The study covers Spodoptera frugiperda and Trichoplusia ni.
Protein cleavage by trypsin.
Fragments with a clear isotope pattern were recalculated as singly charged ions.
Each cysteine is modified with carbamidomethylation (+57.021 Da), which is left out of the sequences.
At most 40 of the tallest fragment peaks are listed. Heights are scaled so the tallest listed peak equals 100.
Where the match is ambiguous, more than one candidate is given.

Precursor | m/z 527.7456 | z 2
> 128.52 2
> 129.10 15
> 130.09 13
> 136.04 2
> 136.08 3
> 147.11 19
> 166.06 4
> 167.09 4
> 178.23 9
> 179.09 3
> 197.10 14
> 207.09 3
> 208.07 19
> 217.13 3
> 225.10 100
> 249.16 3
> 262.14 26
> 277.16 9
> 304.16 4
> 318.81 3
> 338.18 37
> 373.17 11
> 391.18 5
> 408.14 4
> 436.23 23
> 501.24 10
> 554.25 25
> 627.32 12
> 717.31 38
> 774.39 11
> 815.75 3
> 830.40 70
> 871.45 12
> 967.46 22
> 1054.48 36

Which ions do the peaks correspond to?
{"129.10": "y(1)-H2O", "130.09": "y(1)-NH3", "136.08": "immonium Y", "147.11": "y(1)", "197.10": "a(2)", "207.09": "b(2)-H2O", "225.10": "b(2)", "249.16": "int LY-CO", "262.14": "y(2)", "277.16": "int LY", "338.18": "b(3)", "373.17": "y(3)-H2O", "391.18": "y(3)", "408.14": "int YED", "501.24": "b(4)", "554.25": "y(4)", "717.31": "y(5)", "830.40": "y(6)", "967.46": "y(7)", "1054.48": "parent"}

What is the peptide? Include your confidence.
SHLYYEDK - 0.99

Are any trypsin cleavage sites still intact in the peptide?
Missed sites: 0.

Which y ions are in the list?
y1, y2, y3, y4, y5, y6 and y7.

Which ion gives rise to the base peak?
m/z 225.10 is identified as b(2), representing the first 2 residues (SH), charge 1+.

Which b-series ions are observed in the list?
b2, b3 and b4.